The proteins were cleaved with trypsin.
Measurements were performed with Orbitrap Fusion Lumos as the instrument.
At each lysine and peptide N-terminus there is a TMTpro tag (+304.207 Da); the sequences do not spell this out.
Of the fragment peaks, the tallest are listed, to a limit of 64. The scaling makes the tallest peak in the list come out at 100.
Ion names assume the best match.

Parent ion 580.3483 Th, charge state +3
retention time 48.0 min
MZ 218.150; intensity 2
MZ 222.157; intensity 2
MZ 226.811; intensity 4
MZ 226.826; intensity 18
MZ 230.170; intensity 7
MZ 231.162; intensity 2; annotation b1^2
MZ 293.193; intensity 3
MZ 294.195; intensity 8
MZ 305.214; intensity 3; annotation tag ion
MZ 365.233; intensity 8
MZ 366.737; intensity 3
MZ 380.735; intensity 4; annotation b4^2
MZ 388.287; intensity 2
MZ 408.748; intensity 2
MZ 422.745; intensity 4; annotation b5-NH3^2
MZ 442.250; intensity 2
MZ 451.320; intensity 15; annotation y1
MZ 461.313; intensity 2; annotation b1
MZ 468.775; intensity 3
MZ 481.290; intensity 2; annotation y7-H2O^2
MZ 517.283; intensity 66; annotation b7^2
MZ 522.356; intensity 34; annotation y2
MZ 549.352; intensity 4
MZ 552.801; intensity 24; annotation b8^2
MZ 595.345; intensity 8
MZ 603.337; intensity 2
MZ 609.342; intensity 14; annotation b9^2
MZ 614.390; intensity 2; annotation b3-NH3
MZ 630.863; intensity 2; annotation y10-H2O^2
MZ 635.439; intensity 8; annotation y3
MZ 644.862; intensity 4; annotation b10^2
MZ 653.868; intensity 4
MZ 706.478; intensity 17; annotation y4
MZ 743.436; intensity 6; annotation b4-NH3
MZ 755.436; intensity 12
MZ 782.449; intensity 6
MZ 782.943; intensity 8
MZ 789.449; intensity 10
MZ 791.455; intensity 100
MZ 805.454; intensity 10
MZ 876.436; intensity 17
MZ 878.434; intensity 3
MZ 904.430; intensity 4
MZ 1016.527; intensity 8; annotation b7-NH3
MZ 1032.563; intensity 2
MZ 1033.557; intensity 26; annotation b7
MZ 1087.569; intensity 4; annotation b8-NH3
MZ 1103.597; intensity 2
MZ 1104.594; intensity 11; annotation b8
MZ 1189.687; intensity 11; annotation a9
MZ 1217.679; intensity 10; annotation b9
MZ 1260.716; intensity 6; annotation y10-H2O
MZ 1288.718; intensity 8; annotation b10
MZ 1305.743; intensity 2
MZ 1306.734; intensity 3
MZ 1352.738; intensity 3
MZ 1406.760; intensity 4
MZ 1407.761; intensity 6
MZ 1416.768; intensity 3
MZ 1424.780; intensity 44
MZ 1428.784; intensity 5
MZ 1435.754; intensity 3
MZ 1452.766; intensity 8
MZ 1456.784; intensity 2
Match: RLGETGDAIAK
Estimated confidence: 99%
Other possibilities: none
Formula: C63[13C]14H133N17[15N]4O23
Calculated mass: 1738.0234 Da
Error: -0.2 ppm
Explained intensity: 46%
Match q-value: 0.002
Observed mass: 1738.023 Da
Order not fixed by the main ion series: L2-E4, T5-D7